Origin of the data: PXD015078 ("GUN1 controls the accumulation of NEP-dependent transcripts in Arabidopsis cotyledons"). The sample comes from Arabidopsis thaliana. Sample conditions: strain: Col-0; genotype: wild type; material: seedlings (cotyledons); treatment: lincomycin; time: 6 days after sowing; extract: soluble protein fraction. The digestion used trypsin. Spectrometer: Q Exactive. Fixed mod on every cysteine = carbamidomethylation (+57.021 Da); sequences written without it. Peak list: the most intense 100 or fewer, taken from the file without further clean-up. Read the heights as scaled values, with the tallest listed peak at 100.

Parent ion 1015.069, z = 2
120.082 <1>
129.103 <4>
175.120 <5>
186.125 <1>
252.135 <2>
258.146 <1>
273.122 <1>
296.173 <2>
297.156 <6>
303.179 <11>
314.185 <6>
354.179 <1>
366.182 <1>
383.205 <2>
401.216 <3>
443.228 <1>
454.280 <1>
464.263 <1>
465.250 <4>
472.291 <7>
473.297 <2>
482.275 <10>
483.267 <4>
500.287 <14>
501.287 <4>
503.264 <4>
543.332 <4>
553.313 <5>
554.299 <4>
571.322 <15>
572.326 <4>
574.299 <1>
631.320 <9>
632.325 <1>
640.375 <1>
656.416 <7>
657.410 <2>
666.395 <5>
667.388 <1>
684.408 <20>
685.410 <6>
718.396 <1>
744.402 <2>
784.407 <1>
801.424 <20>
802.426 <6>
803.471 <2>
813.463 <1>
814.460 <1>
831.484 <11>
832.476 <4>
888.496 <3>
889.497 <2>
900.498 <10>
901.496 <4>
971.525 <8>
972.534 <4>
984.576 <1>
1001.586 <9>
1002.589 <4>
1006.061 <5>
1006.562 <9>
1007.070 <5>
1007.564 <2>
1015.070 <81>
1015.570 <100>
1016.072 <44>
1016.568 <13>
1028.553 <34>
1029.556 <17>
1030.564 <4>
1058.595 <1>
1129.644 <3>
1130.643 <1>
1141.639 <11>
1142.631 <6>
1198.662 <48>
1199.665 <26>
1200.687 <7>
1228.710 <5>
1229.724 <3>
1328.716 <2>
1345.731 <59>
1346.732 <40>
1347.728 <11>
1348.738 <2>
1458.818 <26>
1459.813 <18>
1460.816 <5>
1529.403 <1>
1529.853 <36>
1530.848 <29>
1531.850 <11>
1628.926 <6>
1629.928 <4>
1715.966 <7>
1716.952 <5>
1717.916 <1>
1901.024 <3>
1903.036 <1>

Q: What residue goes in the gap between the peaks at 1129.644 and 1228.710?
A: The separation is 99.066, consistent with valine (V) at residue mass 99.068.

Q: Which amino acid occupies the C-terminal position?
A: The residue is arginine (R).

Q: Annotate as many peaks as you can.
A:
* 175.12 = y1
* 303.18 = y3
* 503.26 = y5
* 574.30 = y6
* 631.32 = y7
* 744.40 = y8
* 801.42 = y9
* 900.50 = y10
* 971.53 = y11
* 1028.55 = y12
* 1141.64 = y13
* 1198.66 = y14
* 1345.73 = y15
* 1458.82 = y16
* 1529.85 = y17
* 1628.93 = y18
* 1715.97 = y19
* 1901.02 = y21
* 186.13 = b2
* 314.19 = b3
* 401.22 = b4
* 500.29 = b5
* 571.32 = b6
* 684.41 = b7
* 831.48 = b8
* 888.50 = b9
* 1001.59 = b10
* 1058.60 = b11
* 1129.64 = b12
* 1228.71 = b13
* 784.41 = y9-NH3
* 1328.72 = y15-NH3
* 296.17 = b3-H2O
* 297.16 = b3-NH3
* 383.21 = b4-H2O
* 482.28 = b5-H2O
* 553.31 = b6-H2O
* 554.30 = b6-NH3
* 666.40 = b7-H2O
* 667.39 = b7-NH3
* 813.46 = b8-H2O
* 814.46 = b8-NH3
* 472.29 = a5
* 543.33 = a6
* 656.42 = a7
* 1006.06 = prec-H2O++
* 1006.56 = prec-NH3++
* 1015.07 = prec++
* 258.15 = internal SVA
* 273.12 = internal GQS
* 120.08 = F immonium
* 473.30 = a5 M+1
* 501.29 = b5 M+1
* 572.33 = b6 M+1
* 632.33 = y7 M+1
* 685.41 = b7 M+1
* 802.43 = y9 M+1
* 889.50 = b9 M+1
* 901.50 = y10 M+1
* 972.53 = y11 M+1
* 1002.59 = b10 M+1
* 1007.07 = prec-NH3++ M+1
* 1007.56 = prec-NH3++ M+2
* 1015.57 = prec++ M+1
* 1016.07 = prec++ M+2
* 1016.57 = prec++ M+3
* 1029.56 = y12 M+1
* 1030.56 = y12 M+2
* 1130.64 = b12 M+1
* 1199.67 = y14 M+1
* 1229.72 = b13 M+1
* 1346.73 = y15 M+1
* 1347.73 = y15 M+2
* 1348.74 = y15 M+3
* 1459.81 = y16 M+1
* 1460.82 = y16 M+2
* 1530.85 = y17 M+1
* 1531.85 = y17 M+2
* 1629.93 = y18 M+1

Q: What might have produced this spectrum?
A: KGQSVAIFGLGAVGLGAAEGAR
Conf.: high

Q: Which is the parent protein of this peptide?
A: Alcohol dehydrogenase class-P (ADH1, P06525), residues 194 to 215 (other genes whose proteins hold it: 3).

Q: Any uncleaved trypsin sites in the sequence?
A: 1, on the C-terminal side of K1.

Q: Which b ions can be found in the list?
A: b2, b3, b4, b5, b6, b7, b8, b9, b10, b11, b12 and b13.